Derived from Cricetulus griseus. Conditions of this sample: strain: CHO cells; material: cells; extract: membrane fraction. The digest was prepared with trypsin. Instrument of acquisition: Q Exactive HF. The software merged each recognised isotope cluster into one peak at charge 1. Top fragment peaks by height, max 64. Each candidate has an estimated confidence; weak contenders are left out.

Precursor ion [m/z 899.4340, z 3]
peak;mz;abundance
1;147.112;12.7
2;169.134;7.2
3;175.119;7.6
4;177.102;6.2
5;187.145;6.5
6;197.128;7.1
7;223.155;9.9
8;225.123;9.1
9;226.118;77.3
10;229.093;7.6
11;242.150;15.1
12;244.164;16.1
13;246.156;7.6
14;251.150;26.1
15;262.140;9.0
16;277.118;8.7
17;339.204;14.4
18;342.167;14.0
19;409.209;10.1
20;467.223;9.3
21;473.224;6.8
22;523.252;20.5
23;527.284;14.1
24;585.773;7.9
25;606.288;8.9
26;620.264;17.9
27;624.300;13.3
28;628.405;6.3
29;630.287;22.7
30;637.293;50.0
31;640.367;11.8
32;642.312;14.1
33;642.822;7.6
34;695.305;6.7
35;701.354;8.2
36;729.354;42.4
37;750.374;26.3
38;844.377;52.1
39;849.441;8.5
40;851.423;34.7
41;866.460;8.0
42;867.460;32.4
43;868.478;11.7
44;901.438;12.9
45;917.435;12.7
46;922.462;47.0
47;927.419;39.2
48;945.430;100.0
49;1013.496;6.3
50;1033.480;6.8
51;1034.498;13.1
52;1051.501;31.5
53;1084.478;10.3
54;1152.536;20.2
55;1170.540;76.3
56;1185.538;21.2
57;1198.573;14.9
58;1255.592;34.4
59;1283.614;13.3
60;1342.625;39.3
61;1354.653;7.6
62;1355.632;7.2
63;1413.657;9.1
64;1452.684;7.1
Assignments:
b_8+: 945.43
int(PQ): 226.12
b_10+: 1170.54
b_7+: 844.38
y_5+: 637.29
y_8+: 922.46
b_6+: 729.35
y_12+: 1342.63
b_8-H2O+: 927.42
y_7+: 851.42
y_11+: 1255.59
y_9+: 1051.50
y_6+: 750.37
b_2+: 251.15
b_5+: 630.29
y_4+: 523.25
b_10-H2O+: 1152.54
y_5-NH3+: 620.26
int(QL): 242.15
y_10+: 1198.57
int(PQL): 339.20
b_11++: 642.31
b_11+: 1283.61
y_1+: 147.11
a_8+: 917.44
y_3+: 409.21
a_2+: 223.16
b_4+: 467.22
y_13+: 1413.66
y_2+: 262.14
int(FE): 277.12
b_10++: 585.77
b_12+: 1354.65
int(NN): 229.09
b_8++: 473.22
First choice: HLSEYVDTPQLASGFEATINNFDK 0.99
Modified residues: none; Precursor error: +1.3 ppm; Bonds covered: 20 of 23; Organism: Cricetulus griseus; Neutral mass: 2695.280 Da; Order not fixed by the main ion series: H1-L2, S3-E4, P9-Q10